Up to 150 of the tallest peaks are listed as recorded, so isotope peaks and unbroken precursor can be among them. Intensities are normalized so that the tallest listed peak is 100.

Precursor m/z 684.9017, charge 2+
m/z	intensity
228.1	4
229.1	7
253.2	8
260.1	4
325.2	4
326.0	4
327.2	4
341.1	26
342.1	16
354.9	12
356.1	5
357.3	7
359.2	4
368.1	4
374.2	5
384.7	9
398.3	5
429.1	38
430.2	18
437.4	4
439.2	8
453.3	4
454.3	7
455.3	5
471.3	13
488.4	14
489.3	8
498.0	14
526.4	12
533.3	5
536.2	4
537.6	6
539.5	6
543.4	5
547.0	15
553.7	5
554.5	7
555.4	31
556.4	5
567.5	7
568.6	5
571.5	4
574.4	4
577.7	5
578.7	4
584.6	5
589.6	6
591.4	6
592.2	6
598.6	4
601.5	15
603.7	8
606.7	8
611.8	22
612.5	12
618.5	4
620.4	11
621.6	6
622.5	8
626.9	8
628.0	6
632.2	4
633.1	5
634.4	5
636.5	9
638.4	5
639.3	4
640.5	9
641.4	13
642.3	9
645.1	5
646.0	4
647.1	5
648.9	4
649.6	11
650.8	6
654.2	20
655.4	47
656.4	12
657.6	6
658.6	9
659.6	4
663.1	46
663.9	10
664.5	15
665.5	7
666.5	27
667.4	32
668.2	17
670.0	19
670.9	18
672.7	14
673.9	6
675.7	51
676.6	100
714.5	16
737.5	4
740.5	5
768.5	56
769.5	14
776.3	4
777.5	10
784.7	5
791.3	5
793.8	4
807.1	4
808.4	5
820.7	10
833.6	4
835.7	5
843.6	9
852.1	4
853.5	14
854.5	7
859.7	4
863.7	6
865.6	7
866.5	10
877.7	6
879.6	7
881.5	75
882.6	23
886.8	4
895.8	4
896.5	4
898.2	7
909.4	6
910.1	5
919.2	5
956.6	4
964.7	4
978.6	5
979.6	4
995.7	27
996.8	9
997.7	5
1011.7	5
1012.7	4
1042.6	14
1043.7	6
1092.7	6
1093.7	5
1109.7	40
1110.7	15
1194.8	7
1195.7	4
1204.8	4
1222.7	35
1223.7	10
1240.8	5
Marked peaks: y3 +NLK = 374.2 | y4 +N = 488.4 | y5 +I = 601.5 | y6 +L = 714.5 | y7 +E = 843.6 | y9 +AQ = 1042.6 | b2 +(+57.02)-IR = 327.2 | b3 +A = 398.3 | b4 +Q = 526.4 | b5 +E = 655.4 | b6 +L = 768.5 | b7 +I = 881.5 | b8 +N = 995.7 | b9 +N = 1109.7 | b9^2 = 555.4 | b10 +L = 1222.7 | y3-NH3 = 357.3 | y4-NH3 = 471.3 | b5-NH3 = 638.4 | b8-NH3 = 978.6 | b9-NH3 = 1092.7 | b10-H2O = 1204.8 | p-H2O^2 = 675.7 | b5 isotope = 656.4 | b6 isotope = 769.5 | b7 isotope = 882.6 | b8 isotope = 996.8 | y9 isotope = 1043.7 | b9 isotope = 1110.7 | b10 isotope = 1223.7
Putative peptide: (+57.02)-IRAQELINNLK
ID confidence: 50%
Other candidates: nothing close

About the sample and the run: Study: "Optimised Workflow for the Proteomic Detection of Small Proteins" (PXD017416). Species of origin: Bacillus subtilis subsp. subtilis str. 168. Experimental condition: strain: 168 trp+; material: cells; extract: Lys-C digest; method: LTQ Orbitrap Elite, CID. Fragmentation method: CID. Fragment tolerance: 0.5 m/z.